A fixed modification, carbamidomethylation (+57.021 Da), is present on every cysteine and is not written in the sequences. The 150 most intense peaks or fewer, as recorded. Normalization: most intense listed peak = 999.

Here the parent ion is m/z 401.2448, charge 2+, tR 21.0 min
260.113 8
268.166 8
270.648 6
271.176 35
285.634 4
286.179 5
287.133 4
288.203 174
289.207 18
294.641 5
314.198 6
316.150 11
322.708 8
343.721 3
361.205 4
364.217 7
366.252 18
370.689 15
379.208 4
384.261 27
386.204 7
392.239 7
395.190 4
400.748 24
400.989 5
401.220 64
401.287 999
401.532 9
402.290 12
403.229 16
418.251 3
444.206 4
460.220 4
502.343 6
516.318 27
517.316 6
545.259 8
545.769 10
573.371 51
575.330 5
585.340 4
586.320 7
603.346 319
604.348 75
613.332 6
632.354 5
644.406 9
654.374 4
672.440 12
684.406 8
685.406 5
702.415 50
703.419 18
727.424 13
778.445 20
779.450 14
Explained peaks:
| m/z | ion |
|---|---|
| 288.203 | y2 +LR |
| 403.229 | y3 +D |
| 516.318 | y4 +I |
| 603.346 | y5 +S |
| 702.415 | y6 +V |
| 286.179 | b3 +VVS |
| 271.176 | y2-NH3 |
| 386.204 | y3-NH3 |
| 585.340 | y5-H2O |
| 586.320 | y5-NH3 |
| 684.406 | y6-H2O |
| 268.166 | b3-H2O |
| 392.239 | precursor-H2O 2+ |
| 316.150 | SID internal |
| 289.207 | y2 M+1 |
| 604.348 | y5 M+1 |
| 685.406 | y6-H2O M+1 |
| 703.419 | y6 M+1 |
Matches:
#1 VVSIDLR (0.99)
Explained intensity: 36%
Neutral mass: 800.475 Da
Order not shown by the fragments: L6-R7

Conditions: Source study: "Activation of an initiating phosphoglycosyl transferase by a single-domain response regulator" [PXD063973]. Sample origin: Myxococcus xanthus DK 1622. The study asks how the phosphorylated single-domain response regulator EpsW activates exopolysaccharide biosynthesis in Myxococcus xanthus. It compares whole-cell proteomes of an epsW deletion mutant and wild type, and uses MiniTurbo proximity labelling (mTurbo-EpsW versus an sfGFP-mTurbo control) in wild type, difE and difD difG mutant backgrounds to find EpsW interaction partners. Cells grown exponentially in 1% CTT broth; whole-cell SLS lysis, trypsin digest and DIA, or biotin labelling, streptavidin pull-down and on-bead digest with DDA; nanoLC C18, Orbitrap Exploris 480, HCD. Enzyme used for proteolysis: trypsin. Mass spectrometer Orbitrap Exploris 480, fragmentation HCD.